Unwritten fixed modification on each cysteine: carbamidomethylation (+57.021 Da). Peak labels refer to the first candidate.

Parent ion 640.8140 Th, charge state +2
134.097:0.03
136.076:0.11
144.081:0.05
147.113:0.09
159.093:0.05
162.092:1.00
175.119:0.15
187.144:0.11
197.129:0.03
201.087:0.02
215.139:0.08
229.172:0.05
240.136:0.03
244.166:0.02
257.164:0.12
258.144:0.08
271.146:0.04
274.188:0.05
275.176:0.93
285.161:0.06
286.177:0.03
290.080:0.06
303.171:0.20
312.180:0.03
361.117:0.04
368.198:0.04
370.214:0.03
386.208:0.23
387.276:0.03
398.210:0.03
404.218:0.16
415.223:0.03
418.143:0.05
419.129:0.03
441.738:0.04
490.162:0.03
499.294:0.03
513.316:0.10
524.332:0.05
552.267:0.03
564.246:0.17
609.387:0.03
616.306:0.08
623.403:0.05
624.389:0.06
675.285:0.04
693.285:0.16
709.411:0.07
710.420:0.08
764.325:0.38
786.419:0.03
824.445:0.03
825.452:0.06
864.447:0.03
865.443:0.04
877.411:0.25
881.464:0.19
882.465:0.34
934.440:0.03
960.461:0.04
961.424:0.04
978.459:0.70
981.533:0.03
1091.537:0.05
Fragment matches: 147.11 (y1), 564.25 (y4), 693.29 (y5), 764.33 (y6), 978.46 (y8), 1091.54 (y9), 303.17 (b2), 404.22 (b3), 877.41 (b7), 258.14 (y2-17), 961.42 (y8-17), 285.16 (b2-18), 386.21 (b3-18), 499.29 (b4-18), 162.09 (a1), 187.14 (internal IT-28), 197.13 (internal IT-18), 201.09 (internal AE), 215.14 (internal IT), 286.18 (internal TLA), 290.08 (internal EC), 361.12 (internal AEC), 418.14 (internal CEQ), 490.16 (internal AECE)
Proposed peptides: {"(+42.01)-FITLAECEQK": "85%"}
Monoisotopic mass: 1279.6118 Da; Explained intensity: 55%; Backbone bonds with an ion: 8 of 9; From protein: Chymotrypsin inhibitor SCI-I (P10831); Position in protein: 50-59; Observed mass: 1279.613 Da; Residues whose order the peaks leave open: E8-Q9

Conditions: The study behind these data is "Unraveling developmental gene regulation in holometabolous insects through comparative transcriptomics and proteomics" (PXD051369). The material is from Bombyx mori. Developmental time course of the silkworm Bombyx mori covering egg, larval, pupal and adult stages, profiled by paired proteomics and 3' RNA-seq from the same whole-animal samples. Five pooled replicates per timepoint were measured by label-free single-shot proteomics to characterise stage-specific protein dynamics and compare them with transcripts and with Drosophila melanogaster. The sample: material: whole animal; time: pupa, day 3 post-pupation; stage: pupa. Protease used: trypsin. Run on Orbitrap Exploris 480, fragmented with HCD.